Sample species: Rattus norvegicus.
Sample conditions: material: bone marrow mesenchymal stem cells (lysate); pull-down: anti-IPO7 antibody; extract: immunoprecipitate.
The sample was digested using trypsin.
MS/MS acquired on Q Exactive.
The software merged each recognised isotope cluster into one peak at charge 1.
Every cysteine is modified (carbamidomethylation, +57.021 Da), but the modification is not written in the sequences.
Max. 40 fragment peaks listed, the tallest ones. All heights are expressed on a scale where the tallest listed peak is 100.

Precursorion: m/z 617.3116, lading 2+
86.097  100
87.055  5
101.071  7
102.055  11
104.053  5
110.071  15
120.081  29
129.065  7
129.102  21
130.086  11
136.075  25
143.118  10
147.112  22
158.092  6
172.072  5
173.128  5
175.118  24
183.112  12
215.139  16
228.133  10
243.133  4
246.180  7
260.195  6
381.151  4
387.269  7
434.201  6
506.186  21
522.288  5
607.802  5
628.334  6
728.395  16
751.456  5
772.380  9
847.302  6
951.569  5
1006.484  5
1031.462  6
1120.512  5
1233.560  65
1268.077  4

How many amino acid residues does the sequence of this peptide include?
It has 10 residues.

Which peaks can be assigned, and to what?
y_1 = 147.112; y_2 = 246.180; y_4 = 522.288; y_6 = 772.380; y_8 = 1006.484; b_2 = 228.133; y_1-H2O = 129.102; y_1-NH3 = 130.086; imm. L/I = 86.097; imm. N = 87.055; imm. E = 102.055; imm. F = 120.081; imm. Y = 136.075

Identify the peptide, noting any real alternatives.
INSFYSFEVK
Estimated confidence: 99%
Lower-ranked matches: n/a

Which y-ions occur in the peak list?
y1, y2, y4, y6 and y8.